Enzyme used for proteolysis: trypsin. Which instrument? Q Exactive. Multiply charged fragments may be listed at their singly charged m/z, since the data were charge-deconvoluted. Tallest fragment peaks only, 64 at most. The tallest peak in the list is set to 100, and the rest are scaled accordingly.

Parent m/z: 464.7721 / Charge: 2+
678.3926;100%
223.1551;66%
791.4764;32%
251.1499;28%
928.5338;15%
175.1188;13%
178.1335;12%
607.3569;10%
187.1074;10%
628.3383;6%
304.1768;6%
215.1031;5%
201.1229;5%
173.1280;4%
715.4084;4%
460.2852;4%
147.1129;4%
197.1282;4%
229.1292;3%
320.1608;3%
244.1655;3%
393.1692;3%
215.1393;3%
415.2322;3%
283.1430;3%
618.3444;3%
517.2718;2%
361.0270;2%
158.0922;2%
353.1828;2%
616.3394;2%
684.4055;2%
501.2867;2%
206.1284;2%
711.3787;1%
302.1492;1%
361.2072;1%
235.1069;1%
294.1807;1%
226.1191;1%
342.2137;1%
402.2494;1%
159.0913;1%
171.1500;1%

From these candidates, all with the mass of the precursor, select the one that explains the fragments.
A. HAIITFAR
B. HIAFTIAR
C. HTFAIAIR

B fits best. Totals of matched b and y ions: 4 for A, 6 for B and 2 for C.

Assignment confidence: almost certain
Assigned peaks: 158.0922 (y1-17); 175.1188 (y1); 197.1282 (int(TI-18)); 215.1393 (int(TI)); 223.1551 (a2); 229.1292 (y2-17); 251.1499 (b2); 302.1492 (int(AFT-18)); 320.1608 (int(AFT)); 342.2137 (y3-17); 460.2852 (y4); 607.3569 (y5); 678.3926 (y6); 791.4764 (y7); 928.5338 (parent)